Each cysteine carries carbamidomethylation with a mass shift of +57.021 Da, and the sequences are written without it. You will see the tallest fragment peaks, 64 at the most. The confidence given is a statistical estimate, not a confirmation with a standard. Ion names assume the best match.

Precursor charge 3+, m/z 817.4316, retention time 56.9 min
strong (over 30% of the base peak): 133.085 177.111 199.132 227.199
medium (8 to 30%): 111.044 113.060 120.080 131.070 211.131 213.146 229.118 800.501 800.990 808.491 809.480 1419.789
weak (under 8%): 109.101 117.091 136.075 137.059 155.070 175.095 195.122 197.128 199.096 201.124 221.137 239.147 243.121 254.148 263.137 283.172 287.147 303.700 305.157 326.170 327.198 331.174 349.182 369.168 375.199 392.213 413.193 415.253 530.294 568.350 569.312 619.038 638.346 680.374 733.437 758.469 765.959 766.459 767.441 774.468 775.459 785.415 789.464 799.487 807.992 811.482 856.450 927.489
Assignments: 229.12 b2, 120.08 imm. F, 201.12 a2, 927.49 y9, 785.42 y7, 856.45 y8, 638.35 y6, 392.21 y4
Likeliest peptide: DLSQPIDVGVLDATVAAFFVTGSK
Certainty: probable, 90%
Modified residues: none
Chemical formula: C111H176N26O36
Share of listed intensity explained: 8%
Bond coverage: 6 of 23
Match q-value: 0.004
Precursor neutral mass: 2449.273 Da
Stretches of unproven order: D1-L2, S3-V15, F19-V20, T21-K24

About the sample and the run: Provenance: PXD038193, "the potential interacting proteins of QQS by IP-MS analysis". The sample was taken from Arabidopsis thaliana. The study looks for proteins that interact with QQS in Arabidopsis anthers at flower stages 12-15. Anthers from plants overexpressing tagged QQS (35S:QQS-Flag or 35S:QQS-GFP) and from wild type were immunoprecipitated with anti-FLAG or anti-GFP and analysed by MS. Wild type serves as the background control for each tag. Experimental condition: material: anthers; time: flower stage 12-15; genotype: QQS overexpression (35S:QQS-Flag); extract: anti-FLAG immunoprecipitation. Digest: trypsin. The instrument in this experiment was LTQ; ions were fragmented by HCD.